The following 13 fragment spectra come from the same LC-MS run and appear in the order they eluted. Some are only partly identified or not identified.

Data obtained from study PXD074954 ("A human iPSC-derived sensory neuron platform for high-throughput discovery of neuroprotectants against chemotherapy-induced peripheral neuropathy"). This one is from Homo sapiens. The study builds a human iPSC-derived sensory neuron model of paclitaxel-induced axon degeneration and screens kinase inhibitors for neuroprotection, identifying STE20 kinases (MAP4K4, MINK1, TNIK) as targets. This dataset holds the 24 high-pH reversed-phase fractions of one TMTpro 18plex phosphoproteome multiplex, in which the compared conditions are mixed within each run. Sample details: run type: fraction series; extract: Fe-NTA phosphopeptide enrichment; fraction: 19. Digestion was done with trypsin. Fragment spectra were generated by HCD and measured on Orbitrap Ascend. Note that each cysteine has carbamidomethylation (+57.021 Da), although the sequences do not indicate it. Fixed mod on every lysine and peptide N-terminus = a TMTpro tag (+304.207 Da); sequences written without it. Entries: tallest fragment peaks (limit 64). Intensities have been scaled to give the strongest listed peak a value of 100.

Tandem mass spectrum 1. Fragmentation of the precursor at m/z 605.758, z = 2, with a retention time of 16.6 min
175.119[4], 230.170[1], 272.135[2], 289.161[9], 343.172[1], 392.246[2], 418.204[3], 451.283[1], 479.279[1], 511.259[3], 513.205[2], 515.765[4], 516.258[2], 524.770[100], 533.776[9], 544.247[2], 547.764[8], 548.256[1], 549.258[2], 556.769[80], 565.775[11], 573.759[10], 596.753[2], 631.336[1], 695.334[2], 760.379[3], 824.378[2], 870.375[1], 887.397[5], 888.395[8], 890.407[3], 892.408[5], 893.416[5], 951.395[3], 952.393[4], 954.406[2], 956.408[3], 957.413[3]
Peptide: SSM(+15.99)S(+79.97)ENR
Reliability: 0.95
PTMs: oxidation on M3 and phosphorylation on S4; Calculated mass: 1209.5022 Da; Matched intensity: 38%; Protein match: IQ motif and SEC7 domain-containing protein 1 (IQSEC1, Q6DN90); Residues whose order the peaks leave open: M3-S4
Peak identities: 175.119 is y1, 272.135 is y2-NH3, 289.161 is y2, 392.246 is b1, 418.204 is y3, 451.283 is a2, 479.279 is b2, 556.769 is precursor-H3PO4 2+, 573.759 is precursor-CH4SO 2+, 596.753 is precursor-H2O 2+, 695.334 is b4-H3PO4, 824.378 is b5-H3PO4

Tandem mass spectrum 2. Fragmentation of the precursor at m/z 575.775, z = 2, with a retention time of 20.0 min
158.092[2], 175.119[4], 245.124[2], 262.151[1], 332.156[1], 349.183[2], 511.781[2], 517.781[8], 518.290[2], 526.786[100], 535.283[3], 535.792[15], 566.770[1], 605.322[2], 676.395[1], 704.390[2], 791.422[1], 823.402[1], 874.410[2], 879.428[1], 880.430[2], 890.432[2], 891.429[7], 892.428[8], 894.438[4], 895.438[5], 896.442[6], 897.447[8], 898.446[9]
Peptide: S(+79.97)GSSVSSR
Reliability: 0.50
Runners-up: SGS(+79.97)SVSSR (0.50)
The fragments leave the site open.
Protein match: Periphilin-1 (PPHLN1, Q8NEY8)
Peak identities for the first candidate: 158.092 is y1-NH3, 175.119 is y1, 245.124 is y2-NH3, 262.151 is y2, 332.156 is y3-NH3, 349.183 is y3, 518.290 is b3-H3PO4, 526.786 is precursor-H3PO4 2+, 535.283 is y5, 566.770 is precursor-H2O 2+, 605.322 is b4-H3PO4, 704.390 is b5-H3PO4, 791.422 is b6-H3PO4

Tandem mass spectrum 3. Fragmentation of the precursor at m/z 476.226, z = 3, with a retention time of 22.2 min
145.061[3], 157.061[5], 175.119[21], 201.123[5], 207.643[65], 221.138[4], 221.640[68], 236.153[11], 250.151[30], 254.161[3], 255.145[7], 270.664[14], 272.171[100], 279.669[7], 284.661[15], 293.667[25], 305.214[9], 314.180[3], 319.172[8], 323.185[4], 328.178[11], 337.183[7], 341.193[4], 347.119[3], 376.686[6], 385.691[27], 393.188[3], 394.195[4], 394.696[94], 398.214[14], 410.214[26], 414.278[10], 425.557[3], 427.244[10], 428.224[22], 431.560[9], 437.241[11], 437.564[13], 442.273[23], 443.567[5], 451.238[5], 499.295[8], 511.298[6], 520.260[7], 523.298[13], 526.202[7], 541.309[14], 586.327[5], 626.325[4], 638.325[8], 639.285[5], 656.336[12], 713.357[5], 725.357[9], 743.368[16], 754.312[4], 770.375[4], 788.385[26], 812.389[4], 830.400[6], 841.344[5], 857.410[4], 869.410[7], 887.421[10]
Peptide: HGSSDISS(+79.97)PR
Reliability: 0.98
PTMs: phosphorylation on S8; Calculated mass: 1425.6574 Da; Matched intensity: 68%; Protein match: BUD13 homolog (BUD13, Q9BRD0); Residues whose order the peaks leave open: S7-S8
Peak identities: 145.061 is internal GS, 175.119 is y1, 201.123 is internal IS, 221.640 is b1 2+, 250.151 is b2 2+, 254.161 is y2-H2O, 255.145 is y2-NH3, 272.171 is y2, 284.661 is b3-H2O 2+, 293.667 is b3 2+, 305.214 is whole tag, 328.178 is b4-H2O 2+, 337.183 is b4 2+, 341.193 is y3-H3PO4, 347.119 is internal GSSD, 385.691 is b5-H2O 2+, 394.696 is b5 2+, 414.278 is a1, 428.224 is y4-H3PO4, 442.273 is b1, 443.567 is precursor-H3PO4 3+, 451.238 is b6 2+, 499.295 is b2, 526.202 is y4, 541.309 is y5-H3PO4, 586.327 is b3, 639.285 is y5, 656.336 is y6-H3PO4, 743.368 is y7-H3PO4, 754.312 is y6, 770.375 is b5-H2O, 788.385 is b5, 830.400 is y8-H3PO4, 841.344 is y7, 887.421 is y9-H3PO4

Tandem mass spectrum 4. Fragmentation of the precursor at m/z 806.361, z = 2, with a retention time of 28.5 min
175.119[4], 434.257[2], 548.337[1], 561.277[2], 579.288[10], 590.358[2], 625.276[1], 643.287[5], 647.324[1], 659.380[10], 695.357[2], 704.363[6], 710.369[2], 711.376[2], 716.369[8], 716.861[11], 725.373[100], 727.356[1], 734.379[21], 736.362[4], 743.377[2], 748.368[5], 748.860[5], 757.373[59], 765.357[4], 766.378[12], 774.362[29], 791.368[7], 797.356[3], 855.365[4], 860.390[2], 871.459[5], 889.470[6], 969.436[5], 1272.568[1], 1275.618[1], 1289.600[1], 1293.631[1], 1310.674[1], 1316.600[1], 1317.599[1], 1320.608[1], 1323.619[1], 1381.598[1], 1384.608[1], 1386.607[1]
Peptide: ERS(+79.97)PDSFSM(+15.99)R
Reliability: 0.99
PTMs: phosphorylation on S3 and oxidation on M9; Calculated mass: 1610.7085 Da; Matched intensity: 41%; Protein match: X-linked retinitis pigmentosa GTPase regulator (RPGR, Q92834); Residues whose order the peaks leave open: P4-D5, S6-M9
Peak identities: 175.119 is y1, 434.257 is b1, 579.288 is y5-CH4SO, 590.358 is b2, 625.276 is y5-H2O, 643.287 is y5, 659.380 is b3-H3PO4, 757.373 is precursor-H3PO4 2+, 774.362 is precursor-CH4SO 2+, 791.368 is y7-CH4SO, 797.356 is precursor-H2O 2+, 855.365 is y7, 871.459 is b5-H3PO4, 969.436 is b5, 1272.568 is b8-H2O

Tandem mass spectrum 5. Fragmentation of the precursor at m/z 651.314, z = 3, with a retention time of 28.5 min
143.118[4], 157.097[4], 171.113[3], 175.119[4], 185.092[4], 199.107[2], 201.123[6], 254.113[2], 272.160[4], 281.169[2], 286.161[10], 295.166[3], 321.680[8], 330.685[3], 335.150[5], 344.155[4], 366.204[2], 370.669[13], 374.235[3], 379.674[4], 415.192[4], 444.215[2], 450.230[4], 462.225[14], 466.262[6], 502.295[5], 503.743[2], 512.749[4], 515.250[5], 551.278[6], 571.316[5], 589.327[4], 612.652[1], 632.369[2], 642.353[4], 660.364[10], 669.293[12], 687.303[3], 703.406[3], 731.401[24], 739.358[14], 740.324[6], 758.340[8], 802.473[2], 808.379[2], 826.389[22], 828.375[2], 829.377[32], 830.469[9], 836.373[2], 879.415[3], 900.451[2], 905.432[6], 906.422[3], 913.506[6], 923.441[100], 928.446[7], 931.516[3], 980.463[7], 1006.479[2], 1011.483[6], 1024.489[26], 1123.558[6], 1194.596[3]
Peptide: S(+79.97)QSAAVTPSSTTSSTR
Reliability: 0.99
PTMs: phosphorylation on S1; Calculated mass: 1950.9220 Da; Matched intensity: 78%; Protein match: Proteasomal ubiquitin receptor ADRM1 (ADRM1, Q16186); Residues whose order the peaks leave open: S1-S3, S10-T11, S13-T15
Peak identities: 143.118 is internal AV-CO, 157.097 is internal PS-CO, 171.113 is internal AV, 175.119 is y1, 185.092 is internal PS, 199.107 is internal TP, 201.123 is internal VT, 272.160 is internal AVT, 444.215 is a1, 450.230 is y4, 462.225 is y9 2+, 502.295 is b2-H3PO4, 503.743 is y10-H2O 2+, 512.749 is y10 2+, 551.278 is y5, 589.327 is b3-H3PO4, 660.364 is b4-H3PO4, 669.293 is b3-H2O, 687.303 is b3, 731.401 is b5-H3PO4, 739.358 is y7, 740.324 is b4-H2O, 758.340 is b4, 808.379 is y8-H2O, 826.389 is y8, 829.377 is b5, 830.469 is b6-H3PO4, 900.451 is a6, 905.432 is y9-H2O, 906.422 is y9-NH3, 923.441 is y9, 928.446 is b6, 931.516 is b7-H3PO4, 1006.479 is y10-H2O, 1011.483 is b7-H2O, 1024.489 is y10, 1123.558 is y11, 1194.596 is y12

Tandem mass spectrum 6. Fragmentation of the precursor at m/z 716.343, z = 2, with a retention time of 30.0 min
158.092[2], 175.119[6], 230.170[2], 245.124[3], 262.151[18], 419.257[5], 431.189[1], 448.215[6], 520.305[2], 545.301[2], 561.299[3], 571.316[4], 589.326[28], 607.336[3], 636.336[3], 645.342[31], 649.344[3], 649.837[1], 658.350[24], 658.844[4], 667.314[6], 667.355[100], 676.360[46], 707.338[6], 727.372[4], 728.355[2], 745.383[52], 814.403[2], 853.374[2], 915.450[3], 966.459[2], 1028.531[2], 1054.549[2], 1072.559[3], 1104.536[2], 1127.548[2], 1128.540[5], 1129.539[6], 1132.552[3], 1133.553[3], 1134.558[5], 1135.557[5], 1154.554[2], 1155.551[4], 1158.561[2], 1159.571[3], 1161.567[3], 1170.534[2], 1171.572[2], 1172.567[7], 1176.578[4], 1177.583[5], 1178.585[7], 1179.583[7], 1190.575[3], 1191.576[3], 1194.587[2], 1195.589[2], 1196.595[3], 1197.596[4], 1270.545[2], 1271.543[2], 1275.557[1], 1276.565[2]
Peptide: NTS(+79.97)PSLGESR
Reliability: 0.99
PTMs: phosphorylation on S3; Calculated mass: 1430.6727 Da; Matched intensity: 52%; Protein match: Three-prime repair exonuclease 1 (TREX1, Q9NSU2); Residues whose order the peaks leave open: P4-S5, G7-E8
Peak identities: 158.092 is y1-NH3, 175.119 is y1, 245.124 is y2-NH3, 262.151 is y2, 419.257 is b1, 431.189 is y4-NH3, 448.215 is y4, 520.305 is b2, 561.299 is y5, 589.326 is b3-H3PO4, 667.355 is precursor-H3PO4 2+, 707.338 is precursor-H2O 2+, 727.372 is y7-H2O, 728.355 is y7-NH3, 745.383 is y7, 814.403 is y8-H3PO4, 853.374 is b5-H2O, 915.450 is y9-H3PO4, 966.459 is b6-H2O, 1072.559 is b8-H3PO4, 1170.534 is b8

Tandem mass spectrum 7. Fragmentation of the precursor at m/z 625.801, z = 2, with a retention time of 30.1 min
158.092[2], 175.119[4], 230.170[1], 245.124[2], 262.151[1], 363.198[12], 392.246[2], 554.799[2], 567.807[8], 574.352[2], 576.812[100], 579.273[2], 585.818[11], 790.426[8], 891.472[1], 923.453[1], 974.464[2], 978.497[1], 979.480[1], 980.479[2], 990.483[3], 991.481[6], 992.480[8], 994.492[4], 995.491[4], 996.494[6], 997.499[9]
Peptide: SLS(+79.97)TDTSR
Reliability: 0.95
PTMs: phosphorylation on S3; Calculated mass: 1249.5876 Da; Matched intensity: 67%; Protein match: Testis-expressed protein 2 (TEX2, Q8IWB9); Residues whose order the peaks leave open: L2-S3, T4-D5
Peak identities: 158.092 is y1-NH3, 175.119 is y1, 245.124 is y2-NH3, 262.151 is y2, 363.198 is y3, 392.246 is b1, 574.352 is b3-H3PO4, 576.812 is precursor-H3PO4 2+, 579.273 is y5, 790.426 is b5-H3PO4, 891.472 is b6-H3PO4, 978.497 is b7-H3PO4

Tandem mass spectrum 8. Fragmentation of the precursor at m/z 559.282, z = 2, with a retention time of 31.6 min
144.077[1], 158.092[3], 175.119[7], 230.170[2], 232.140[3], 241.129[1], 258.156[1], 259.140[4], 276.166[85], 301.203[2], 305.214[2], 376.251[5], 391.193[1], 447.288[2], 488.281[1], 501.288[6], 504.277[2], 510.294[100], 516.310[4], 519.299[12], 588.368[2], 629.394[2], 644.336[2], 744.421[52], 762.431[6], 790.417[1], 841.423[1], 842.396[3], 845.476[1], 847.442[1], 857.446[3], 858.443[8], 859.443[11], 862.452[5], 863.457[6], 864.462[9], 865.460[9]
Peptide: AAS(+79.97)LDTR
Reliability: 0.99
PTMs: phosphorylation on S3; Calculated mass: 1116.5501 Da; Matched intensity: 75%; Protein match: Voltage-dependent calcium channel beta subunit-associated regulatory protein (CBARP, Q8N350); Residues whose order the peaks leave open: none
Peak identities: 158.092 is y1-NH3, 175.119 is y1, 258.156 is y2-H2O, 259.140 is y2-NH3, 276.166 is y2, 305.214 is whole tag, 376.251 is b1, 391.193 is y3, 447.288 is b2, 504.277 is y4, 510.294 is precursor-H3PO4 2+, 516.310 is b3-H3PO4, 629.394 is b4-H3PO4, 644.336 is y6-H3PO4, 744.421 is b5-H3PO4, 842.396 is b5, 845.476 is b6-H3PO4

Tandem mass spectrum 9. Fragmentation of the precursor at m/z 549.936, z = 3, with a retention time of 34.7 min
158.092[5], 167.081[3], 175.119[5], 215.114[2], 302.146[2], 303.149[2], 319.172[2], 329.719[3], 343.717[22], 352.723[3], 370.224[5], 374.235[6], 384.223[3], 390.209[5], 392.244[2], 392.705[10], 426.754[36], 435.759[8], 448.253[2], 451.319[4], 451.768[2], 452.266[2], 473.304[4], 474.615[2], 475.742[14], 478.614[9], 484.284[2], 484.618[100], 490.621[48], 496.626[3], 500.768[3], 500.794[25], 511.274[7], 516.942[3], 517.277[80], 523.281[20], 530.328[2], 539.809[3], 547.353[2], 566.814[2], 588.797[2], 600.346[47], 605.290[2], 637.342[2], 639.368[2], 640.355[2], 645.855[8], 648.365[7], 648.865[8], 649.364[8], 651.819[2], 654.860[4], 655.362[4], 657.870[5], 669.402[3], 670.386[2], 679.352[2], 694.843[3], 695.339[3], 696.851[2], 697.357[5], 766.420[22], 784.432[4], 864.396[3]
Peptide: S(+79.97)VGRPS(+79.97)PLASGR
Reliability: 0.99
PTMs: phosphorylation on S1 and phosphorylation on S6; Calculated mass: 1646.7867 Da; Matched intensity: 38%; Protein match: USP6 N-terminal-like protein (USP6NL, Q92738); Residues whose order the peaks leave open: V2-R4, P5-S6, P7-L8, S10-G11
Peak identities: 158.092 is y1-NH3, 175.119 is y1, 215.114 is y2-NH3, 302.146 is y3-NH3, 319.172 is y3, 343.717 is b4-H3PO4 2+, 390.209 is y4, 392.244 is b5-H3PO4 2+, 392.705 is b4 2+, 473.304 is b2-H3PO4, 475.742 is b6-H3PO4 2+, 517.277 is precursor-H3PO4 3+, 530.328 is b3-H3PO4, 539.809 is y11-H3PO4 2+, 588.797 is y11 2+, 600.346 is y6, 766.420 is y8-H3PO4, 864.396 is y8

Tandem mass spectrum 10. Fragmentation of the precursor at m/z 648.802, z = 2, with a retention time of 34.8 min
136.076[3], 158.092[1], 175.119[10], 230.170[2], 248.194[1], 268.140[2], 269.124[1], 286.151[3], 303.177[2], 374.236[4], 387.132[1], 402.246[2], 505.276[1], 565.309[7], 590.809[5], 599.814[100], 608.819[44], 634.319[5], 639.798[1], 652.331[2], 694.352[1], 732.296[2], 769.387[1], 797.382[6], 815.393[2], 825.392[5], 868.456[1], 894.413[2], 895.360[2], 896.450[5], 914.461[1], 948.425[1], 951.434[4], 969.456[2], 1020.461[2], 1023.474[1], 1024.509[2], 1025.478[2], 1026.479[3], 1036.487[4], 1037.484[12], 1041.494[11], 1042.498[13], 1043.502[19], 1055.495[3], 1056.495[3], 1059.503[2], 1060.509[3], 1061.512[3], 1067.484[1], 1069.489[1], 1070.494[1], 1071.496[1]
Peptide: S(+79.97)MEYVQR
Reliability: 0.99
PTMs: phosphorylation on S1; Calculated mass: 1295.5906 Da; Matched intensity: 50%; Protein match: Sprouty-related, EVH1 domain-containing protein 1 (SPRED1, Q7Z699); Residues whose order the peaks leave open: none
Peak identities: 136.076 is Imm-Y, 158.092 is y1-NH3, 175.119 is y1, 286.151 is y2-NH3, 303.177 is y2, 402.246 is y3, 505.276 is b2-H3PO4, 565.309 is y4, 599.814 is precursor-H3PO4 2+, 634.319 is b3-H3PO4, 639.798 is precursor-H2O 2+, 694.352 is y5, 732.296 is b3, 797.382 is b4-H3PO4, 825.392 is y6, 895.360 is b4, 896.450 is b5-H3PO4, 1024.509 is b6-H3PO4

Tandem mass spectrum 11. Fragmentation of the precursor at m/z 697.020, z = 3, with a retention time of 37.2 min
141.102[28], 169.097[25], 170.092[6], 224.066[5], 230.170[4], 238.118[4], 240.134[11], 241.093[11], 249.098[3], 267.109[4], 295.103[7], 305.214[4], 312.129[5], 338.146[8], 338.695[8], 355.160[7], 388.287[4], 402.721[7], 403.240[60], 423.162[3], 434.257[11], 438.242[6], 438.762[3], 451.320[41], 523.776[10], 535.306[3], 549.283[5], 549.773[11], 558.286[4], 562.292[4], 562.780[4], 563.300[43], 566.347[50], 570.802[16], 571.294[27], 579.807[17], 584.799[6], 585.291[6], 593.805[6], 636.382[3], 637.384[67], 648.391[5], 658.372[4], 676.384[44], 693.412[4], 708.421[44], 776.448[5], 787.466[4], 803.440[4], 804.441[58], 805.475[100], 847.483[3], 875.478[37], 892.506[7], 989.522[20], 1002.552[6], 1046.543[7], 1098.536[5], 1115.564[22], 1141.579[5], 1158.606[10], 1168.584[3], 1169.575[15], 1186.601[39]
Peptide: EELQANGS(+79.97)APAADK
Reliability: 0.99
PTMs: phosphorylation on S8; Calculated mass: 2088.0386 Da; Matched intensity: 74%; Protein match: Myristoylated alanine-rich C-kinase substrate (MARCKS, P29966); Residues whose order the peaks leave open: none
Peak identities: 141.102 is internal AP-CO, 169.097 is internal AP, 240.134 is internal APA, 305.214 is whole tag, 355.160 is internal PAAD, 403.240 is y5 2+, 434.257 is b1, 438.762 is y6 2+, 451.320 is y1, 535.306 is a2, 563.300 is b2, 566.347 is y2, 637.384 is y3, 648.391 is a3, 658.372 is b3-H2O, 676.384 is b3, 708.421 is y4, 776.448 is a4, 787.466 is y5-H2O, 804.441 is b4, 805.475 is y5, 847.483 is a5, 875.478 is b5, 989.522 is b6, 1002.552 is y8-H3PO4, 1046.543 is b7, 1115.564 is b8-H3PO4, 1186.601 is b9-H3PO4

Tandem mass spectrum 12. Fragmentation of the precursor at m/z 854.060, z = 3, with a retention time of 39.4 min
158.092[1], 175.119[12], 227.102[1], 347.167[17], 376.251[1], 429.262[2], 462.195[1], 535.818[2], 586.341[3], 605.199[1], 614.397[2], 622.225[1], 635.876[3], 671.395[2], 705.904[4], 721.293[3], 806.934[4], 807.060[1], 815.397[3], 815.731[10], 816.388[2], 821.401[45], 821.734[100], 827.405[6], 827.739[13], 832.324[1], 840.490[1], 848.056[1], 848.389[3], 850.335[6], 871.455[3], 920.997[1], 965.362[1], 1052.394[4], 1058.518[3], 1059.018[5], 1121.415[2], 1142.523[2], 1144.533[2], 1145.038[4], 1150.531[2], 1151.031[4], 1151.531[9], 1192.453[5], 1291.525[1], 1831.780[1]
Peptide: AVRPEVNTVAS(+79.97)SDEVCDGDR
Reliability: 0.99
PTMs: phosphorylation on S11; Calculated mass: 2559.1597 Da; Matched intensity: 83%; Protein match: Lysine-specific demethylase PHF2 (PHF2, O75151); Residues whose order the peaks leave open: V2-E5, V6-N7, G18-D19
Peak identities: 158.092 is y1-NH3, 175.119 is y1, 227.102 is internal PE, 347.167 is y3, 376.251 is b1, 429.262 is b5 2+, 462.195 is y4, 535.818 is b7 2+, 586.341 is b8 2+, 605.199 is y5-NH3, 614.397 is b3-NH3, 622.225 is y5, 635.876 is b9 2+, 671.395 is b10 2+, 705.904 is b11-H3PO4 2+, 721.293 is y6, 806.934 is b13-H3PO4 2+, 821.401 is precursor-H3PO4 3+, 821.734 is precursor-H3PO4 3+ isotope, 832.324 is y7-H2O, 840.490 is b5-NH3, 848.056 is precursor-H2O 3+, 848.389 is precursor-NH3 3+, 850.335 is y7, 871.455 is b14-H3PO4 2+, 920.997 is b15-H3PO4 2+, 965.362 is y8, 1052.394 is y9, 1058.518 is b17-H3PO4 2+, 1059.018 is b17-H3PO4 2+ isotope, 1121.415 is y10-H3PO4, 1144.533 is b19-H3PO4 2+, 1145.038 is b19-H3PO4 2+ isotope, 1192.453 is y11-H3PO4, 1291.525 is y12-H3PO4, 1831.780 is y17-H3PO4

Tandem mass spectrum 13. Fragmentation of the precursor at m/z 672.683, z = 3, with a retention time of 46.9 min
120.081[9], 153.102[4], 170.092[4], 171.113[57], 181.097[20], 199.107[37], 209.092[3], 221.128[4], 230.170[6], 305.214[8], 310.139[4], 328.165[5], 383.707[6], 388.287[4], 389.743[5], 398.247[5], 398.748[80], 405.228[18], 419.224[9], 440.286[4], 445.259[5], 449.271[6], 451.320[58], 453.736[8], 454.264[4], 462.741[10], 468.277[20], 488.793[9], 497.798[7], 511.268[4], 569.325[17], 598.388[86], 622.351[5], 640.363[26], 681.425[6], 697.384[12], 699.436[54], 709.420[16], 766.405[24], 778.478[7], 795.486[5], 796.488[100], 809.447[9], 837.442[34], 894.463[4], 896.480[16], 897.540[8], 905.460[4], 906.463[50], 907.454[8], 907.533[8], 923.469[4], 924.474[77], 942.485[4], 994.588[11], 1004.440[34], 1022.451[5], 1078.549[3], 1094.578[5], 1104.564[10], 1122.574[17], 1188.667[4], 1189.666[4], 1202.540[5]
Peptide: YTAGS(+79.97)ASPTPTFK
Reliability: 0.99
PTMs: phosphorylation on S5; Calculated mass: 2015.0262 Da; Matched intensity: 77%; Protein match: Bridge-like lipid transfer protein family member 1 (BLTP1, Q2LD37); Residues whose order the peaks leave open: S5-S7
Peak identities: 120.081 is Imm-F, 171.113 is internal PT-CO, 181.097 is internal PT-H2O, 199.107 is internal PT, 305.214 is whole tag, 389.743 is y4-H2O 2+, 398.748 is y4 2+, 440.286 is a1, 449.271 is y5 2+, 451.320 is y1, 468.277 is b1, 488.793 is y6-H2O 2+, 497.798 is y6 2+, 569.325 is b2, 598.388 is y2, 622.351 is b3-H2O, 640.363 is b3, 681.425 is y3-H2O, 697.384 is b4, 699.436 is y3, 766.405 is b5-H3PO4, 778.478 is y4-H2O, 796.488 is y4, 837.442 is b6-H3PO4, 897.540 is y5, 924.474 is b7-H3PO4, 994.588 is y6, 1004.440 is b7-H2O, 1022.451 is b7, 1122.574 is b9-H3PO4, 1202.540 is b9-H2O